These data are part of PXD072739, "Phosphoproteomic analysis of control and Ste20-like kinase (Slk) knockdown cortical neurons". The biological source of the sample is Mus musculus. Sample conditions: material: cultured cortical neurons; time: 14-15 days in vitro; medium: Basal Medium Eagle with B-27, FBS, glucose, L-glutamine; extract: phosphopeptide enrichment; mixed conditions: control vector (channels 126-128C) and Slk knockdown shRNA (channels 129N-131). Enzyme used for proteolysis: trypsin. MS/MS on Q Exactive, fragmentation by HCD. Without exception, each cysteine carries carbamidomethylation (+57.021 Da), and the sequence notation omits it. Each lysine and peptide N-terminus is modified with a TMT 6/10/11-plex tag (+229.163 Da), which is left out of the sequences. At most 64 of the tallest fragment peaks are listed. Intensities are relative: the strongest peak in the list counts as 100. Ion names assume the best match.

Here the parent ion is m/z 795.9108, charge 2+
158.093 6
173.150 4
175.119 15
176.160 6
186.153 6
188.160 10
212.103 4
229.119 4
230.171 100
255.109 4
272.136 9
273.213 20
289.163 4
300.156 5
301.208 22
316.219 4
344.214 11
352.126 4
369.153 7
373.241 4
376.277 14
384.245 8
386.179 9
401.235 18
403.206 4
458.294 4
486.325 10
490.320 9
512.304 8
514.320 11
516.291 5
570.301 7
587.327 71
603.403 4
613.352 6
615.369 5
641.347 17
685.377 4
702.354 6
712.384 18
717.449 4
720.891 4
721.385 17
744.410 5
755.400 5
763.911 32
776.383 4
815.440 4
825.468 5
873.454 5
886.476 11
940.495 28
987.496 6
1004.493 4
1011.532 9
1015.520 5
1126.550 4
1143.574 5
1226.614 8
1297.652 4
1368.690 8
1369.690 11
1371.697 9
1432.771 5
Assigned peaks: 175.119 -> y1 +R; 289.163 -> y2 +N; 403.206 -> y3 +N; 516.291 -> y4 +I; 587.327 -> y5 +A; 702.354 -> y6 +D; 815.440 -> y7 +I; 886.476 -> y8 +A; 1015.520 -> y9 +E; 1143.574 -> y10 +Q; 301.208 -> b1 +A; 776.383 -> b5; 1004.493 -> b7 +ID; 158.093 -> y1-NH3; 272.136 -> y2-NH3; 386.179 -> y3-NH3; 570.301 -> y5-NH3; 1126.550 -> y10-NH3; 1226.614 -> y11-CH4SO; 384.245 -> b2-CH4SO; 512.304 -> b3-CH4SO; 641.347 -> b4-CH4SO; 712.384 -> b5-CH4SO; 825.468 -> b6-CH4SO; 940.495 -> b7-CH4SO; 1011.532 -> b8-CH4SO; 273.213 -> a1; 763.911 -> precursor-CH4SO++; 300.156 -> internal-AID; 230.171 -> whole tag
Proposed peptides:
  AM(ox)QEAIDAINNR (confidence 0.99)
Modifications: oxidation on M2
Molecular formula: C62[13C]4H112N19[15N]O23S
Bond coverage: 11 of 11
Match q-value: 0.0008
Order not shown by the fragments: none
Apparently also in the isolation window: NGITEENLNK (2+, m/z 795.45): 376.277 -> y1; 401.235 -> b2; 490.320 -> y2; 514.320 -> b3; 603.403 -> y3; 615.369 -> b4; 717.449 -> y4; 744.410 -> b5; 873.454 -> b6; 987.496 -> b7